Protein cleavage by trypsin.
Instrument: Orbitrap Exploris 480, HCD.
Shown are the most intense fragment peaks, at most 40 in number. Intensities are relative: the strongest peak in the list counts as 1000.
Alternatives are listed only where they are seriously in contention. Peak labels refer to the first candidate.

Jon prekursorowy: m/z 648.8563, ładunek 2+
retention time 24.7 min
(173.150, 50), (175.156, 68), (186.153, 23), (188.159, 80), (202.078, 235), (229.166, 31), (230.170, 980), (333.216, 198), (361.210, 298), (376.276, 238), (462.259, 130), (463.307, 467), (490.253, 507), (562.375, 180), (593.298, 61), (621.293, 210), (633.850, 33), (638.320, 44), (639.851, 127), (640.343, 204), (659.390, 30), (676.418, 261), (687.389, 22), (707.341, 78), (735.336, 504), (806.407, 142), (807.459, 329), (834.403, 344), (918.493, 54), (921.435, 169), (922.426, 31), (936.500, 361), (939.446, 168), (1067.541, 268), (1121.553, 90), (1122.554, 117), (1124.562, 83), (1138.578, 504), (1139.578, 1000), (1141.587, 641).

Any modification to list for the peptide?
Yes, this peptide has a TMT 6/10/11-plex tag on the N-terminus and a TMT 6/10/11-plex tag on K7.

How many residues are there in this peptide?
Residue count: 7.

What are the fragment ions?
| m/z | ion |
|---|---|
| 376.276 | y1 +K[TMT6plex] |
| 463.307 | y2 +S |
| 562.375 | y3 +V |
| 676.418 | y4 +N |
| 807.459 | y5 +M |
| 936.500 | y6 +E |
| 361.210 | b1 +[TMT6plex]-M |
| 490.253 | b2 +E |
| 621.293 | b3 +M |
| 735.336 | b4 +N |
| 834.403 | b5 +V |
| 921.435 | b6 +S |
| 659.390 | y4-NH3 |
| 918.493 | y6-H2O |
| 333.216 | a1 |
| 462.259 | a2 |
| 593.298 | a3 |
| 707.341 | a4 |
| 806.407 | a5 |
| 639.851 | precursor-H2O++ |
| 640.343 | precursor-NH3++ |
| 230.170 | cleaved tag |

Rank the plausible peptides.
1. [TMT6plex]-MEMNVSK[TMT6plex] [99%]

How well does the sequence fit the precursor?
The expected m/z is 648.8564, making the error -0.2 ppm.

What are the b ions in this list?
b1, b2, b3, b4, b5 and b6.